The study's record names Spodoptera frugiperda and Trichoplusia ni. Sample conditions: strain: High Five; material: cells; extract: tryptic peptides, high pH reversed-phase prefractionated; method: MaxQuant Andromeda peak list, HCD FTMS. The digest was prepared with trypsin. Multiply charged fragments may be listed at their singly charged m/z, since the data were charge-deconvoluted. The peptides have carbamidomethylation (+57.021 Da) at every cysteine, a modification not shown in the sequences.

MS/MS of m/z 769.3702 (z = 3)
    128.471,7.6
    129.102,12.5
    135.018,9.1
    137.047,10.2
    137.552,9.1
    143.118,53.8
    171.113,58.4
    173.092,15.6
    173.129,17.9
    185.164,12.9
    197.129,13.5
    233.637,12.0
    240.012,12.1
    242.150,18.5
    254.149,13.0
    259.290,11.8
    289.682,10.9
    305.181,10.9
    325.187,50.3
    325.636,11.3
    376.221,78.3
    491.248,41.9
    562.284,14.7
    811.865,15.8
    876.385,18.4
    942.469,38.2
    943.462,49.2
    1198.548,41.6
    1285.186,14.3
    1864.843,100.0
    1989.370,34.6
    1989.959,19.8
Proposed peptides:
* GLATVIESEAHFQTEMAN[Deamidated]AGTK (prob. 90%)
Precursor error: -0.4 ppm; Matched intensity: 63%; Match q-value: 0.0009; Source protein: Thioredoxin-like protein 1 (LOC113494522, A0A7E5VKA2); Position in protein: 2-23; Species: Trichoplusia ni; Measured neutral mass: 2305.089 Da
Matched peaks:
y(1)-H2O	129.102
a(2)	143.118
b(2)	171.113
internal-AT	173.092
b(3)	242.150
y(3)	305.181
b(4)-H2O	325.187
y(4)	376.221
y(5)	491.248
y(6)	562.284
y(15)++	811.865
y(16)++	876.385
y(11)	1198.548
y(17)	1864.843